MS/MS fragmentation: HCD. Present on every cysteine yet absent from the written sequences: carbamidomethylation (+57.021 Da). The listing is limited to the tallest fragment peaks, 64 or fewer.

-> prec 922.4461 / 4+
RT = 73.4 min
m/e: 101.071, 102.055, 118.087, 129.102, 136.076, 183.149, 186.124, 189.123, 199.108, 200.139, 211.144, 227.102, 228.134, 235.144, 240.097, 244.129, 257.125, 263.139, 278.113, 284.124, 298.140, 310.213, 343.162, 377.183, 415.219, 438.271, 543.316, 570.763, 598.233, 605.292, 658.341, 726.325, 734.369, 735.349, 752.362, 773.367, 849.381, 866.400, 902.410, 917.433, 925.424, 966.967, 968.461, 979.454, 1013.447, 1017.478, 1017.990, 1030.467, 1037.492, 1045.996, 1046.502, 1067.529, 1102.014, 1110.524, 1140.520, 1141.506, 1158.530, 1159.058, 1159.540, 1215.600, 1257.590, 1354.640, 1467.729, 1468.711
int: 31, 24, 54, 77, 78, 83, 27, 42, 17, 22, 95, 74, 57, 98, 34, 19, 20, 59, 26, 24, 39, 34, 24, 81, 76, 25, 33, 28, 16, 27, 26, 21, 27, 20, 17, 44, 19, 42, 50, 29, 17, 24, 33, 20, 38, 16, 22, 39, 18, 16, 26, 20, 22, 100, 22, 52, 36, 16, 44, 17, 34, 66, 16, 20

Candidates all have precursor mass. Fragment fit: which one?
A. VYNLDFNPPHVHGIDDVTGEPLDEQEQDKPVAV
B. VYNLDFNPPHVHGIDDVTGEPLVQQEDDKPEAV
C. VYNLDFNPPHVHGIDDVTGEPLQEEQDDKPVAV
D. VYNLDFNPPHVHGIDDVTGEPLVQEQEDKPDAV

Select B (VYNLDFNPPHVHGIDDVTGEPLVQQEDDKPEAV). Totals of matched b and y ions: 17 for A, 24 for B, 17 for C and 20 for D.

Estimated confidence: firm, 99%
What each peak is: 101.071 immonium Q; 102.055 immonium E; 118.087 y1; 136.076 immonium Y; 183.149 PL-CO internal; 189.123 y2; 199.108 EP-CO internal; 200.139 NL-CO internal; 211.144 PL internal; 227.102 EP internal; 228.134 NL internal; 235.144 a2; 244.129 DK internal; 257.125 QQ internal; 263.139 b2; 278.113 YN internal; 284.124 GEP internal; 298.140 PEA internal; 310.213 PLV internal; 343.162 NLD internal; 377.183 b3; 415.219 y4; 438.271 PLVQ internal; 543.316 y5; 570.763 y10-H2O²⁺; 605.292 b5; 658.341 y6; 734.369 y13²⁺; 752.362 b6; 773.367 y7; 849.381 b7-NH3; 866.400 b7; 902.410 y8; 917.433 b16²⁺; 966.967 b17²⁺; 1013.447 y9-NH3; 1017.478 b18²⁺; 1030.467 y9; 1037.492 b19-NH3²⁺; 1045.996 b19²⁺; 1046.502 b19²⁺+i; 1102.014 b20-NH3²⁺; 1110.524 b20²⁺; 1140.520 y10-H2O; 1141.506 y10-NH3; 1158.530 y10; 1159.058 b21²⁺; 1159.540 y10+i; 1215.600 b22²⁺; 1257.590 y11; 1467.729 y13